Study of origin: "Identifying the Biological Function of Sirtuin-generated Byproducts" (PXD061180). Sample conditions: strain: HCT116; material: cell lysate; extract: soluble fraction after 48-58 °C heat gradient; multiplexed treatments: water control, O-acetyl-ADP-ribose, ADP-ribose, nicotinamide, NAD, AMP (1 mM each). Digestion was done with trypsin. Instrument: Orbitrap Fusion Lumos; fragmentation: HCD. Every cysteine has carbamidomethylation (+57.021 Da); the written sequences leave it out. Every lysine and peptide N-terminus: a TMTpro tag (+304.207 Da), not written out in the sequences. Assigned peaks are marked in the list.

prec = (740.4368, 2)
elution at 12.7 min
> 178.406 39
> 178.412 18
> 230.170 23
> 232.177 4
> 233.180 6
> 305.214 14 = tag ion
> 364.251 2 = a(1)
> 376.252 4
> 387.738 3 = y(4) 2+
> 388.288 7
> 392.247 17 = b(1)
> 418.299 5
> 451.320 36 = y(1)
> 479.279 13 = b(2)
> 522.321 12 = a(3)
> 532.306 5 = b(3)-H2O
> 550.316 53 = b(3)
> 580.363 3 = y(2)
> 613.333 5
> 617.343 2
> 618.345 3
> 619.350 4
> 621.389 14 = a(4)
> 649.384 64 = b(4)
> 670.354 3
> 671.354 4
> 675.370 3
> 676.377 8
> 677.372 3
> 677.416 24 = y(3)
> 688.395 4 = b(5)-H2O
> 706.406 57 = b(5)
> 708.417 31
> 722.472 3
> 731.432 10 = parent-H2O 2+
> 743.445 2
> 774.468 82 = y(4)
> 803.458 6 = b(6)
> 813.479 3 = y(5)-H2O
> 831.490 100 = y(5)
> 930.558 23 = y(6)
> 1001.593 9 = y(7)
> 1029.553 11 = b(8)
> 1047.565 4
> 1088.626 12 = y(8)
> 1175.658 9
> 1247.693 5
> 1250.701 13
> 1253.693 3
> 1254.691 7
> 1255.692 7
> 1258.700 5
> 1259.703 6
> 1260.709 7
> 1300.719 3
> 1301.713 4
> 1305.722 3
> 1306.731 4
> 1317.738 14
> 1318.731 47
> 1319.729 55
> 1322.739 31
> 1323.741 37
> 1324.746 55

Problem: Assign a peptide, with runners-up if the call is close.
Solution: {"SSAVGPPEK": "99%"}

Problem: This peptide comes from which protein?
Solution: Claspin (CLSPN, Q9HAW4), residues 480 to 488.